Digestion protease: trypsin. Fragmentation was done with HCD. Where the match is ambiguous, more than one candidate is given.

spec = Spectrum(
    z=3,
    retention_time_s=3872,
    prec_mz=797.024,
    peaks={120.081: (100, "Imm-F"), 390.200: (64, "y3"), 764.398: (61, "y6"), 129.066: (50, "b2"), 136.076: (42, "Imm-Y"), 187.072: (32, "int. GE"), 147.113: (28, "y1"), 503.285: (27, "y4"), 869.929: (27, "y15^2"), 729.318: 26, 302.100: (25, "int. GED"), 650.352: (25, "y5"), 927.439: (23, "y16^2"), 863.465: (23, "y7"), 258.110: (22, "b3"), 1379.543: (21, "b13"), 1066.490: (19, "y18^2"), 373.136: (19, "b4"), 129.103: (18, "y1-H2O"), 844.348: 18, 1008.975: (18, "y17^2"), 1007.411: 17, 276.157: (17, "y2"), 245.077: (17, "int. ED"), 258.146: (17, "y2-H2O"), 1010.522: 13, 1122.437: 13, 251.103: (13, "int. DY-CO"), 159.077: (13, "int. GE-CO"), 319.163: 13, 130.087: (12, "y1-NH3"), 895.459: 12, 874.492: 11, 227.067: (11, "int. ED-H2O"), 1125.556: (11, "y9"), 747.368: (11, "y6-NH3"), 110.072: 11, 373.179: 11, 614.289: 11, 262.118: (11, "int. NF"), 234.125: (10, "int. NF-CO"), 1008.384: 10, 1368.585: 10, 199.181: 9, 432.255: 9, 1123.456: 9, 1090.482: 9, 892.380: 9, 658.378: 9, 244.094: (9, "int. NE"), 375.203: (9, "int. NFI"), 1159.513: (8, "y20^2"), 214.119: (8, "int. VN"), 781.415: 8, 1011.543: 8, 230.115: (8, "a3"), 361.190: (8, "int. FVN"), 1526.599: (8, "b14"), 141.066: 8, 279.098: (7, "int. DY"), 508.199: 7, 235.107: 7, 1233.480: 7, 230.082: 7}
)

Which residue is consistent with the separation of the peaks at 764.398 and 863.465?
The match is valine (V): gap 99.067, residue mass 99.068.

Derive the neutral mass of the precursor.
2388.050 Da, i.e. (m/z − 1.00728) × 3.

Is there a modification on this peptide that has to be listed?
None to report.

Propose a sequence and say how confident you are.
1. AGEDYDGGRDLDDFVNFINEK: 0.99

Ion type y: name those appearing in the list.
y1, y2, y3, y4, y5, y6, y7, y9, y15, y16, y17, y18 and y20.